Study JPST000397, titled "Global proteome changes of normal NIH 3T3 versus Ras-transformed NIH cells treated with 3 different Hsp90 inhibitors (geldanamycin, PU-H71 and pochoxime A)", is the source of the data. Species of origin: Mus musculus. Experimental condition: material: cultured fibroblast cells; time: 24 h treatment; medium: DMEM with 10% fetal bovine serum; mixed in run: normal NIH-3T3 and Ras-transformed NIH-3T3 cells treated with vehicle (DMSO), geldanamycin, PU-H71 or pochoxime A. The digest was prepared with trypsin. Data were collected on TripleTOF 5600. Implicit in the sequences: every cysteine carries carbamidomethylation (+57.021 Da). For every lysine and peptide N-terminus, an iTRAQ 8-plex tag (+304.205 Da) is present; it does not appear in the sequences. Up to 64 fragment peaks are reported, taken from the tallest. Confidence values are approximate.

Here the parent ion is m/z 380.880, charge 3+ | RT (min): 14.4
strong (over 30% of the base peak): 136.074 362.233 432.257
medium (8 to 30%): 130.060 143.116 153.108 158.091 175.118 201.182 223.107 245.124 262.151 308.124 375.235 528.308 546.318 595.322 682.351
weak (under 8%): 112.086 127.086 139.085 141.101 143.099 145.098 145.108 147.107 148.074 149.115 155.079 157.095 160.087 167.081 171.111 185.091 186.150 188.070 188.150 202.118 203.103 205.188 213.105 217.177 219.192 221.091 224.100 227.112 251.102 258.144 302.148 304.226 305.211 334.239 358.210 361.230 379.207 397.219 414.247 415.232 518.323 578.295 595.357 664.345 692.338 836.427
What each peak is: imm(R-17) 112.086; imm(Y) 136.074; GL-28 internal 143.116; y1-17 158.091; PS-18 internal 167.081; GL internal 171.111; y1 175.118; PS internal 185.091; YG internal 221.091; SY-28 internal 223.107; y2-17 245.124; SY internal 251.102; GLS internal 258.144; y2 262.151; whole tag 305.211; SYG internal 308.124; a1 334.239; y3-17 358.210; b1 362.233; y3 375.235; y4-18 414.247; y4-17 415.232; y4 432.257; a3 518.323; b3-18 528.308; b3 546.318; y5-17 578.295; y5 595.322; y6-18 664.345; y6 682.351
Top hit: GPSYGLSR, probability 0.99
PTMs: only the fixed ones
Calculated monoisotopic mass: 1139.6242 Da
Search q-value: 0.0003